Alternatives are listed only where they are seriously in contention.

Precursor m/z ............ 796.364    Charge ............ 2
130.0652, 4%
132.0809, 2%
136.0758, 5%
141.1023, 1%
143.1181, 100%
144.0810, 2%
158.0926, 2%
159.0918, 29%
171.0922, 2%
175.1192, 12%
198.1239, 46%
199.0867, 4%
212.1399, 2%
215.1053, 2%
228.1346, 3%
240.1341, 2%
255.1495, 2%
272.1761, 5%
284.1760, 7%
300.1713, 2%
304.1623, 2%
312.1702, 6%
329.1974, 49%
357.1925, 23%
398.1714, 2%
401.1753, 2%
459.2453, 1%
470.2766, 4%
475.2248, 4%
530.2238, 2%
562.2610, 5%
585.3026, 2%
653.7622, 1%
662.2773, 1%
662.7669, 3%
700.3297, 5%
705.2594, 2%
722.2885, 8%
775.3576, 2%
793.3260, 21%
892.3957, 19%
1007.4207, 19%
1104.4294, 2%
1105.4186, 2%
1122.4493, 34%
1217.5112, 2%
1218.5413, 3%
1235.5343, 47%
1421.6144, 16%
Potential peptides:
1) [Carbamidomethyl]-IWLDDVAC[Carbamidomethyl]SGNER (80%)
Measured neutral mass: 1590.713 Da
Peak labels: 175.1192 y1, 304.1623 y2, 475.2248 y4, 562.2610 y5, 722.2885 y6, 793.3260 y7, 892.3957 y8, 1007.4207 y9, 1122.4493 y10, 1235.5343 y11, 1421.6144 y12, 357.1925 b2, 470.2766 b3, 585.3026 b4, 700.3297 b5, 158.0926 y1-17, 401.1753 y3-17, 705.2594 y6-17, 1104.4294 y10-18, 1105.4186 y10-17, 143.1181 a1, 329.1974 a2, 272.1761 int. WL-28, 300.1713 int. WL, 530.2238 int. WLDD, 159.0918 imm(W)

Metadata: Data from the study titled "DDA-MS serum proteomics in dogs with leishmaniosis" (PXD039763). The sample originates from Canis lupus familiaris. Sample conditions: material: serum; extract: SCX elution 100 mM NH4HCO3. Peptides were generated by digestion with trypsin. Mass spectrometer used: Q Exactive.